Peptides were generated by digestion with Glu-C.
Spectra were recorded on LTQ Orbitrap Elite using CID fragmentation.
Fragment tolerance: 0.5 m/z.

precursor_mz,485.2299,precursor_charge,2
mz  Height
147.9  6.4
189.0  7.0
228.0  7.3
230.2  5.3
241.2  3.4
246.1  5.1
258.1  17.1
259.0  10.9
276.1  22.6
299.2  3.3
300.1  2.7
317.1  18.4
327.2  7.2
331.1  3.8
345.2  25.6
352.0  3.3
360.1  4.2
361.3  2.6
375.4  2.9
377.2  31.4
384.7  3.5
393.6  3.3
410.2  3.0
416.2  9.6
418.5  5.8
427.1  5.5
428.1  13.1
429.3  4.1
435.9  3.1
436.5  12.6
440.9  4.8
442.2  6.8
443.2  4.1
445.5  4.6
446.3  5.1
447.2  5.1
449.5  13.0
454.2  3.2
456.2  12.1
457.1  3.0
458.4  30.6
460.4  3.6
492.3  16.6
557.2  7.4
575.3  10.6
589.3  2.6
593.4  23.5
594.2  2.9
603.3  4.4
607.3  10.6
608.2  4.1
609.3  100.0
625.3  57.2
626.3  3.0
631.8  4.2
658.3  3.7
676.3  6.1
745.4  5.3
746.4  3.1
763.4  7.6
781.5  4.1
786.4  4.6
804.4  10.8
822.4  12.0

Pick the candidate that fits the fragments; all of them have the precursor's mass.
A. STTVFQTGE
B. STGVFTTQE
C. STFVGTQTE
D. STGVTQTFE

B fits best. Totals of matched b and y ions: 4 for A, 11 for B, 7 for C and 8 for D.

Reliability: confident
Ions assigned: b2 (189.0); b3 (246.1); y2-H2O (258.1); y2 (276.1); a4 (317.1); b4-H2O (327.2); b4 (345.2); y3-NH3 (360.1); y3 (377.2); b5 (492.3); b6-H2O (575.3); b6 (593.4); b6 isotope (594.2); y5-H2O (607.3); y5 (625.3); y5 isotope (626.3); b7-H2O (676.3); y7-H2O (763.4); b8-H2O (804.4); b8 (822.4)